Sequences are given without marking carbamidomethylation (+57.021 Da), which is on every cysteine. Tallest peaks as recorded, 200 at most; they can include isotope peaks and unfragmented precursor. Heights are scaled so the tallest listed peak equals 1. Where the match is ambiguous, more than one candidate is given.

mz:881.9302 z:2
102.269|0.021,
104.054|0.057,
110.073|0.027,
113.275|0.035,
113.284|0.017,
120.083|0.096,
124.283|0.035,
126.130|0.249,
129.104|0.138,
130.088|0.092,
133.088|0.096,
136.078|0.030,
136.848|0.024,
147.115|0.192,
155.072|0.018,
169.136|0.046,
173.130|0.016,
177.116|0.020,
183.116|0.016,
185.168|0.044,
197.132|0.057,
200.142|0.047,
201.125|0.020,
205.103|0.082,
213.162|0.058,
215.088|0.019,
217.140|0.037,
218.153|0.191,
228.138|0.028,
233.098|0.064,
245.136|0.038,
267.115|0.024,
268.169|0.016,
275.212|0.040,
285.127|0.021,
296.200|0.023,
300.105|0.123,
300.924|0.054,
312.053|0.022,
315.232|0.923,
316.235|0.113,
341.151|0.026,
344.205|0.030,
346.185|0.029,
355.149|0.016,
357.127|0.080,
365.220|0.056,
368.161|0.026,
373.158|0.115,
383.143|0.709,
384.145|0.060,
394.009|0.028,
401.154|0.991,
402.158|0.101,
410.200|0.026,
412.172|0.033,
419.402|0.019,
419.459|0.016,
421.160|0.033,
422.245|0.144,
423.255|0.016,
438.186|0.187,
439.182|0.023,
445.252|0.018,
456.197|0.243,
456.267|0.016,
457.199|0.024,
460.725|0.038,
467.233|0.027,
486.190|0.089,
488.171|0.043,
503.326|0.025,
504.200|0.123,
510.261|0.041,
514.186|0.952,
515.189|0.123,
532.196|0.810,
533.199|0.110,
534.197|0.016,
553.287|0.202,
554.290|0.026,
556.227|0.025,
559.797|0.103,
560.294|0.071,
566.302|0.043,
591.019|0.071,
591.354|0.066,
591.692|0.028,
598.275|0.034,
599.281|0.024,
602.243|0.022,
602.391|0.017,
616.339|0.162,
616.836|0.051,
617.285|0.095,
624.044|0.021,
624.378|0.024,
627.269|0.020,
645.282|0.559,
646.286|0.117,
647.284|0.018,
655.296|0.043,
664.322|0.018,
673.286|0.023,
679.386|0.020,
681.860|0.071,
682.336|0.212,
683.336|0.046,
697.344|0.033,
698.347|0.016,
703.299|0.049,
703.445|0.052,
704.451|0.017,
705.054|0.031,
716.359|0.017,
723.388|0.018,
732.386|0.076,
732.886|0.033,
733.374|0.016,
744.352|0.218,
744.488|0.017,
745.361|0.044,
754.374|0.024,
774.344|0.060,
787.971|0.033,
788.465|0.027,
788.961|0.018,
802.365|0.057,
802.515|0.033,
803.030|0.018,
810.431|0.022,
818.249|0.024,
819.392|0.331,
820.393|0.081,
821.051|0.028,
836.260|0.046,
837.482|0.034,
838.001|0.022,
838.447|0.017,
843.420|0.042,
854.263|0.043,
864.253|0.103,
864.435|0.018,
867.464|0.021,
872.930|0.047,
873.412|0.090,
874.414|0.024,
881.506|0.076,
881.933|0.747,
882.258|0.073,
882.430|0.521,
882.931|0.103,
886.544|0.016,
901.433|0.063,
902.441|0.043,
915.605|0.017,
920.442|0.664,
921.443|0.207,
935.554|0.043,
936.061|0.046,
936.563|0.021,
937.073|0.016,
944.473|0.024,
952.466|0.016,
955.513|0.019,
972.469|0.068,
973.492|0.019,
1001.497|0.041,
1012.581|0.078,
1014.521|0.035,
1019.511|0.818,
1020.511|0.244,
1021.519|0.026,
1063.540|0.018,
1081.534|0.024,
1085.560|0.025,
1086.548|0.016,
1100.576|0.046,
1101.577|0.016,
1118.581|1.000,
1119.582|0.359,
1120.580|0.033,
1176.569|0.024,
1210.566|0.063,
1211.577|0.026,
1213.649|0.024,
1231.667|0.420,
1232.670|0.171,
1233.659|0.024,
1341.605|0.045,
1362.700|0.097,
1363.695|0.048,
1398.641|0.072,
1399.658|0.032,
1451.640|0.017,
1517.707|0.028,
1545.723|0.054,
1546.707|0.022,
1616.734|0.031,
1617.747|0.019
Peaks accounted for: 147.115 y1, 218.153 y2, 365.220 y3, 422.245 y4, 553.287 y5, 682.336 y6, 819.392 y7, 920.442 y8, 460.725 y8 2+, 1019.511 y9, 510.261 y9 2+, 1118.581 y10, 559.797 y10 2+, 1231.667 y11, 616.339 y11 2+, 1362.700 y12, 681.860 y12 2+, 732.386 y13 2+, 300.105 b3, 401.154 b4, 532.196 b5, 645.282 b6, 744.352 b7, 843.420 b8, 944.473 b9, 1081.534 b10, 1210.566 b11, 1398.641 b13, 1545.723 b14, 129.104 y1-H2O, 130.088 y1-NH3, 200.142 y2-H2O, 201.125 y2-NH3, 664.322 y6-H2O, 802.365 y7-NH3, 1001.497 y9-H2O, 1100.576 y10-H2O, 1213.649 y11-H2O, 383.143 b4-H2O, 514.186 b5-H2O, 627.269 b6-H2O, 373.158 a4, 504.200 a5, 617.285 a6, 716.359 a7, 1517.707 a14, 872.930 parent-H2O 2+, 873.412 parent-NH3 2+, 881.933 parent 2+, 185.168 int IV-CO, 205.103 int MT-CO, 213.162 int IV, 215.088 int MT-H2O, 217.140 int MI-CO, 233.098 int MT, 245.136 int MI, 267.115 int HE, 344.205 int MIV, 346.185 int TMI, 368.161 int THE, 421.160 int GMTM, 445.252 int TMIV, 467.233 int VTHE, 104.054 imm. M, 110.073 imm. H, 120.083 imm. F, 384.145 b4-H2O isotope, 402.158 b4 isotope, 515.189 b5-H2O isotope, 533.199 b5 isotope, 554.290 y5 isotope, 560.294 y10 2+ isotope, 616.836 y11 2+ isotope, 646.286 b6 isotope, 647.284 b6 2nd isotope, 683.336 y6 isotope, 732.886 y13 2+ isotope, 745.361 b7 isotope, 820.393 y7 isotope, 882.430 parent 2+ isotope, 882.931 parent 2+ 2nd isotope, 921.443 y8 isotope, 1020.511 y9 isotope, 1021.519 y9 2nd isotope, 1101.577 y10-H2O isotope, 1119.582 y10 isotope, 1120.580 y10 2nd isotope, 1211.577 b11 isotope, 1232.670 y11 isotope, 1363.695 y12 isotope
Top hit: [Gln->pyro-Glu]-QGMTMIVVTHEMGFAK
Reliability: high
Also possible: n/a
Molecular formula: C77H123N19O22S3
Precursor mass error: +11.7 ppm
Share of listed intensity explained: 74%
Backbone bonds with an ion: 13 of 15
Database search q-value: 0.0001
Neutral mass: 1761.846 Da
Order not fixed by the main ion series: Q1-M3

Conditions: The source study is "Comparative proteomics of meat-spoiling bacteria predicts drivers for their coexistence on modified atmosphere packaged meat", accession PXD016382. Digestion was done with trypsin. Spectra from Q Exactive HF-X, fragmentation method HCD.